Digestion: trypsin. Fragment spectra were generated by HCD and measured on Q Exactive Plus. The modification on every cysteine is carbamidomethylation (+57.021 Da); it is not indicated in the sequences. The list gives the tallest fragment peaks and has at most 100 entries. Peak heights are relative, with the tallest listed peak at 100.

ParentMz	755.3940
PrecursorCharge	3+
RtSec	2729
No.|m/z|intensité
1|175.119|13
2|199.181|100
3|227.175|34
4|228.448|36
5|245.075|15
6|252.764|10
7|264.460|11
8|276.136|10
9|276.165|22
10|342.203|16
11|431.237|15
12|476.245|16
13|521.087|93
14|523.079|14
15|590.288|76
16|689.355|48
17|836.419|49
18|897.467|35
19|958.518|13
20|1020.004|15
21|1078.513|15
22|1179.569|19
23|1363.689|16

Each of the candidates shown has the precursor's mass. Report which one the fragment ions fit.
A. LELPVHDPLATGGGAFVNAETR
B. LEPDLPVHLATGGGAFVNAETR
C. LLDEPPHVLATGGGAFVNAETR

Choose C, LLDEPPHVLATGGGAFVNAETR.

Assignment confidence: confident
Peak assignments:
199.181 a2
590.288 y5
836.419 y7
689.355 y6
897.467 y18^2
227.175 b2
276.165 y2
1179.569 y12
342.203 b3
476.245 y4
1363.689 y14
245.075 internal DE
1078.513 y11
431.237 internal PPHV
175.119 y1
276.136 internal GAF